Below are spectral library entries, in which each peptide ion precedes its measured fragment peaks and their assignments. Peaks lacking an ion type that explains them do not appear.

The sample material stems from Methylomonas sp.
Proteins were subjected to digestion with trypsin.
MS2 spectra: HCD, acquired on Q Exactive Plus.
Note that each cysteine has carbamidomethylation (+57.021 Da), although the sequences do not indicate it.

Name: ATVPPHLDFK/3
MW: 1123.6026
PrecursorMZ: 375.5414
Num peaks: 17
110.072 86 immonium H
120.081 100 immonium F
129.103 69 y1-H2O
130.087 34 y1-NH3
145.097 38 a2
147.113 53 y1
155.082 17 b2-H2O
173.093 23 b2
294.182 73 y2
366.179 25 internal HLD
378.707 15 y6(2+)
427.232 22 y7(2+)
463.230 34 internal PHLD
560.283 51 internal PPHLD
659.351 17 y5
756.405 43 y6
853.461 15 y7
Probability: 99%

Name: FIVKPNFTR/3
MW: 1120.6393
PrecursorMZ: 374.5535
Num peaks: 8
120.081 100 immonium F
158.092 4 y1-NH3
175.119 16 y1
233.165 13 a2
261.156 8 b2
488.323 3 b4
537.279 3 y4
634.330 22 y5
Probability: 98%

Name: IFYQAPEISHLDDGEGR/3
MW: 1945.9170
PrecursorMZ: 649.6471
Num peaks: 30
101.072 19 immonium Q
110.072 21 immonium H
120.081 100 immonium F
136.076 97 immonium Y
141.102 10 internal AP-CO
169.097 12 internal AP
175.119 15 y1
181.097 30 y3(2+)
199.108 13 internal PE-CO
227.103 43 internal PE
232.141 30 y2
233.165 96 a2
261.160 48 b2
292.129 53 internal YQ
298.140 15 internal APE
340.188 14 internal PEI
363.167 13 internal YQA
418.205 56 y4
449.705 14 y8(2+)
493.221 10 y9(2+)
533.231 28 y5
549.762 14 y10(2+)
662.810 69 y12(2+)
698.328 29 y13(2+)
753.846 15 y14-NH3(2+)
761.341 37 y7
898.402 29 y8
985.435 55 y9
1098.518 18 y10
1324.614 35 y12
Probability: 99%

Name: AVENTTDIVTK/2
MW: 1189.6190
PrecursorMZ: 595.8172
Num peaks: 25
102.055 7 immonium E
129.102 10 y1-H2O
130.087 5 y1-NH3
143.118 100 a2
147.113 11 y1
171.113 37 b2
201.123 7 internal VT
216.098 6 internal NT
226.082 6 internal EN-H2O
229.118 6 internal VE
230.149 4 y2-H2O
244.093 4 internal EN
248.160 22 y2
318.129 3 internal TTD
330.166 4 internal TDI
347.229 17 y3
432.171 6 internal NTTD
460.313 11 y4
575.340 10 y5
676.387 12 y6
777.434 9 y7
874.457 4 y8-NH3
891.478 12 y8
1002.514 4 y9-H2O
1020.520 13 y9
Probability: 99%

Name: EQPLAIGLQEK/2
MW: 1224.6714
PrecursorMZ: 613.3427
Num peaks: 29
101.071 36 immonium Q
102.055 47 a1
129.102 35 y1-H2O
130.086 17 y1-NH3
147.113 28 y1
157.134 36 internal LA-CO
183.149 99 internal PL-CO
185.128 18 internal LA
211.144 57 internal PL
240.098 73 b2-H2O
241.081 27 b2-NH3
242.150 19 internal LQ
258.111 50 b2
276.155 17 y2
282.181 62 internal PLA
299.172 15 internal GLQ
337.151 23 b3-H2O
386.202 21 y3-H2O
387.188 28 y3-NH3
404.214 21 y3
450.235 14 b4-H2O
452.289 14 internal PLAIG
484.793 14 y9(2+)
517.299 15 y4
574.320 89 y5
687.404 61 y6
758.441 100 y7
871.527 34 y8
968.578 76 y9
Probability: 99%

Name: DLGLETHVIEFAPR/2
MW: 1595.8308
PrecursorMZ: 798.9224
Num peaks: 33
110.072 24 immonium H
143.118 18 internal LG-CO
171.113 17 internal LG
175.119 12 y1
185.165 28 internal VI-CO
201.123 56 a2
213.160 25 internal VI
229.118 46 b2
237.135 11 internal HV
239.114 18 internal TH
255.145 29 y2-NH3
272.172 26 y2
284.197 16 internal LGL
286.140 93 b3
338.181 10 internal THV
343.212 18 y3
371.228 14 a4
399.223 12 b4
484.770 18 y8(2+)
490.277 45 y4
535.295 12 y9(2+)
619.320 39 y5
684.866 20 y12(2+)
732.404 100 y6
738.378 10 a7
748.363 11 b7-H2O
766.372 16 b7
831.473 82 y7
865.443 16 b8
968.532 68 y8
1069.579 60 y9
1198.621 49 y10
1368.723 18 y12
Probability: 99%